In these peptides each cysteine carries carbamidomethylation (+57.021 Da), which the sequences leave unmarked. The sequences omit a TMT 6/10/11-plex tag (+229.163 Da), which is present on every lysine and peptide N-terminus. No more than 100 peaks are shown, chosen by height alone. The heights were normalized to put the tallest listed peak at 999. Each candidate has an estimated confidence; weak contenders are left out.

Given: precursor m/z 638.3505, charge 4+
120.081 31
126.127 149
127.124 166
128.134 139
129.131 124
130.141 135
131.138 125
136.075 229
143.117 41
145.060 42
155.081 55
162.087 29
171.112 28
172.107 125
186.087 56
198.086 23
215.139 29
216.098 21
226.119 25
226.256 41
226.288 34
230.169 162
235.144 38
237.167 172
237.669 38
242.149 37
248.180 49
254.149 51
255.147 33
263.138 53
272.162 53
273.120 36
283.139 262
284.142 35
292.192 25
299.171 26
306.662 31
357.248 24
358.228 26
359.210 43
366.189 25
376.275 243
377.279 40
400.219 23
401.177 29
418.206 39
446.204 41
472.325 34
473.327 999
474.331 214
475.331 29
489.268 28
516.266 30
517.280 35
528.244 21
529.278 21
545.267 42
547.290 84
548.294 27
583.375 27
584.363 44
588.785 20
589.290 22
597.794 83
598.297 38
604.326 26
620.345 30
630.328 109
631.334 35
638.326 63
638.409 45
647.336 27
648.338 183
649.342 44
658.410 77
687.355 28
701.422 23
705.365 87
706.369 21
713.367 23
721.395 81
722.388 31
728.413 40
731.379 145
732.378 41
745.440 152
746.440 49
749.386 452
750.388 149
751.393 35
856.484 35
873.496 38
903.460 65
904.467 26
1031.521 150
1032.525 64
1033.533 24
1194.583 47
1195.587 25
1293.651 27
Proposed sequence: ESTTTPGQYVLTGLQSGQPK 99%
Modifications: only the fixed ones
Formula: C106[13C]8H186N26[15N]2O37
Monoisotopic mass: 2549.3743 Da
Error: -0.5 ppm
Bonds covered: 13 of 19
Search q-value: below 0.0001
Protein match: SHC-transforming protein 1 (SHC1, P29353)
Protein positions: 512-531
Protein's organism: Homo sapiens
Order taken from the database: S2-T3, P6-G7, L11-L14, G17-Q18
Ions assigned: y2 (473.327), b5 (749.386), int(PGQ) (283.139), y1 (376.275), Imm-Y (136.075), y2 M+1 (474.331), b4 (648.338), y2(2+) (237.167), tag reporter (127.124), whole tag (230.169), y5 (745.440), b8 (1031.521), b5 M+1 (750.388), tag reporter (126.127), b5-H2O (731.379), tag reporter (128.134), tag reporter (130.141), tag reporter (131.138), tag reporter (129.131), b4-H2O (630.328), b3 (547.290), a5 (721.395), y4 (658.410), b7 (903.460), b8 M+1 (1032.525), int(GQ) (186.087), int(PG) (155.081), int(YV) (263.138), int(LTG) (272.162), int(LTG-H2O) (254.149), y5 M+1 (746.440), b9 (1194.583), b4 M+1 (649.342), y3-NH3 (584.363), b1 (359.210), int(PGQYV) (545.267), int(SG) (145.060), b5-H2O M+1 (732.378), int(GL-CO) (143.117), int(PGQY) (446.204), y5-NH3 (728.413), y1 M+1 (377.279), y2(2+) M+1 (237.669), int(YV-CO) (235.144), y6 (873.496), int(LQ) (242.149), int(QSG) (273.120), b4-H2O M+1 (631.334), int(PGQ) M+1 (284.142), b5 M+2 (751.393), a4 (620.345), y2 M+2 (475.331), int(LT) (215.139), int(QSGQ) (401.177), int(GL) (171.112), b3 M+1 (548.294), b10 (1293.651), y3-H2O (583.375), int(GLQ) (299.171), b7 M+1 (904.467), int(QP) (226.119), b9 M+1 (1195.587), b8 M+2 (1033.533), int(QS-H2O) (198.086), int(TGLQ) (400.219), int(QS) (216.098), b3-H2O (529.278)

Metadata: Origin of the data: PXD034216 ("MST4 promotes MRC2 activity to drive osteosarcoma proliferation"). The sample was obtained from Homo sapiens. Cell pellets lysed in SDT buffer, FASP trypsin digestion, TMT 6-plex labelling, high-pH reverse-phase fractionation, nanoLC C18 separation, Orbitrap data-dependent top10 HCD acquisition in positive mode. The sample: strain: SaOS-2; material: osteosarcoma cells; tmt mix: MST4 overexpression and empty vector control, three replicates each. Digested with trypsin. Instrument: Orbitrap Fusion, HCD.